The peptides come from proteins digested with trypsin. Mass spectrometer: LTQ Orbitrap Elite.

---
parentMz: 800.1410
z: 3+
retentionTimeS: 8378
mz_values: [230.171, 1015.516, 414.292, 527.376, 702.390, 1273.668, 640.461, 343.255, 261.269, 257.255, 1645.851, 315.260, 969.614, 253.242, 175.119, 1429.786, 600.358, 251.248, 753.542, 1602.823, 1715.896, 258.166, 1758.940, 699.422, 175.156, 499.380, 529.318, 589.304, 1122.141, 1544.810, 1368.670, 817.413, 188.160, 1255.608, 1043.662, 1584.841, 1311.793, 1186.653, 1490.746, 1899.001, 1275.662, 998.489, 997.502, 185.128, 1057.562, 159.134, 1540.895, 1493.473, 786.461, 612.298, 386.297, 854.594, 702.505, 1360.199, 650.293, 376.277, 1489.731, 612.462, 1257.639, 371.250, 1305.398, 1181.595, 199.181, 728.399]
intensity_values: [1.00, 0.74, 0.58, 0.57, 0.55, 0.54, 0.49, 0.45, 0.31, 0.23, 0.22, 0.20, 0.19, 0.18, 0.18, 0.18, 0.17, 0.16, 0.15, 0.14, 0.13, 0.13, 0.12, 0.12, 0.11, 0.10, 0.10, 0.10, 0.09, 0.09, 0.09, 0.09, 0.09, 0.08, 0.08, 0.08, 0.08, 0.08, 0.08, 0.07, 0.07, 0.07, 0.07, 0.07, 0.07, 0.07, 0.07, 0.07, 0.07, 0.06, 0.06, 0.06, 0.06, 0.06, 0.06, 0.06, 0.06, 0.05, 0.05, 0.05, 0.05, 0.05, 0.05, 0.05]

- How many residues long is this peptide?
  18 residues.

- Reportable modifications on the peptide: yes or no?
  Yes, the following: a TMT 6/10/11-plex tag on the N-terminus and a TMT 6/10/11-plex tag on K9.

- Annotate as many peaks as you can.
  175.119 is y1 +R, 589.304 is y5, 702.390 is y6 +I, 817.413 is y7 +D, 1015.516 is y9 +PT, 1429.786 is y11 +GK(tmt), 1544.810 is y12 +D, 1645.851 is y13 +T, 1758.940 is y14 +I, 343.255 is b1 +(tmt)-I, 414.292 is b2 +A, 527.376 is b3 +I, 640.461 is b4 +I, 753.542 is b5 +I, 854.594 is b6 +T, 969.614 is b7 +D, 997.502 is y9-H2O, 998.489 is y9-NH3, 315.260 is a1, 386.297 is a2, 499.380 is a3, 612.462 is a4, 185.128 is internal AI, 612.298 is internal PTDINA, 230.171 is intact tag

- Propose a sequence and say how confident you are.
  (tmt)-IAIIITDGK(tmt)PTDINATQR - 0.99

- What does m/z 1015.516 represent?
  Identity of m/z 1015.516: y9 - the last 9 residues (PTDINATQR), charge 1+.

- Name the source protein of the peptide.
  Collagen-like protein-7 (A0A0K0YB43), residues 47 to 64.